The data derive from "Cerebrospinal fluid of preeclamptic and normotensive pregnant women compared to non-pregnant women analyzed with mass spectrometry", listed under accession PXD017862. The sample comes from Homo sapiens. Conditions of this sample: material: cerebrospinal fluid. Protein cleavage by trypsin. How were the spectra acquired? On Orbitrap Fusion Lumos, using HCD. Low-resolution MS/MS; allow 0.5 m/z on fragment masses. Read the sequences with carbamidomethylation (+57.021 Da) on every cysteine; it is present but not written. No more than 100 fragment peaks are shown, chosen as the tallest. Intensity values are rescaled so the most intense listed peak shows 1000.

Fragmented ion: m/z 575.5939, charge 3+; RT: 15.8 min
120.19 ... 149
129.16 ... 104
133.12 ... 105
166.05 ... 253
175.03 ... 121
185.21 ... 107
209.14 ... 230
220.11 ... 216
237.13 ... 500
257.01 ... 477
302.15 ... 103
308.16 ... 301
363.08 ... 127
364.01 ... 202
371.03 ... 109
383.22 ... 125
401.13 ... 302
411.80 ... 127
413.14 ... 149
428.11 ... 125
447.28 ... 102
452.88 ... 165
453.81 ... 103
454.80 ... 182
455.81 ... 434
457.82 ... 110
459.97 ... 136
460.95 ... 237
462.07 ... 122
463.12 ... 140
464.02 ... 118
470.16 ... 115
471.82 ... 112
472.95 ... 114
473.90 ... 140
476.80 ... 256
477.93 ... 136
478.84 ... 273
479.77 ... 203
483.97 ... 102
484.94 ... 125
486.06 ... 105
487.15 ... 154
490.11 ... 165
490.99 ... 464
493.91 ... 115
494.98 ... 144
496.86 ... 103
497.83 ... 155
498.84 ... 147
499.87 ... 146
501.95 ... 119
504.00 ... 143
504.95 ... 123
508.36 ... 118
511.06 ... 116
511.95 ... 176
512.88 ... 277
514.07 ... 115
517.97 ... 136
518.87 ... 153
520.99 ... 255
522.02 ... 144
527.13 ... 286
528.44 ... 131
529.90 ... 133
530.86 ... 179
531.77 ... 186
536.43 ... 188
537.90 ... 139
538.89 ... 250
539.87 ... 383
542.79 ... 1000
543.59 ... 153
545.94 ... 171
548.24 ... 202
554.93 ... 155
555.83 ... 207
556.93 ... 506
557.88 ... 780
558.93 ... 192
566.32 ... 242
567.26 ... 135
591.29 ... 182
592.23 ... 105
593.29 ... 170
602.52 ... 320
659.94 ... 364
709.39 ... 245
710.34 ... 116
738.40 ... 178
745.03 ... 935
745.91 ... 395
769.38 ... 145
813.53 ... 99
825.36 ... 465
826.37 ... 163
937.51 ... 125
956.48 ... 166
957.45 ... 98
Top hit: VHAVDSCMSFQCKR, probability 0.99
Formula: C70H113N23O22S3
Theoretical neutral mass: 1723.7593 Da
Mass error: +0.4 ppm
Intensity explained: 29%
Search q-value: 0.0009
Protein: SPARC-like protein 1 (SPARCL1, Q14515)
Protein's organism: Homo sapiens
Residues the ladder does not order: S6-C7, C12-K13
Marked peaks: y1 = 175.03, y3 = 463.12, y4 = 591.29, y5 = 738.40, y6 = 825.36, y7 = 956.48, y7^2+ = 478.84, y9^2+ = 602.52, y10^2+ = 659.94, y11^2+ = 709.39, y12^2+ = 745.03, y13^2+ = 813.53, y13^3+ = 542.79, b2 = 237.13, b3 = 308.16, b7 = 769.38, a2 = 209.14, immonium F = 120.19, y6 iso1 = 826.37, y7 iso1 = 957.45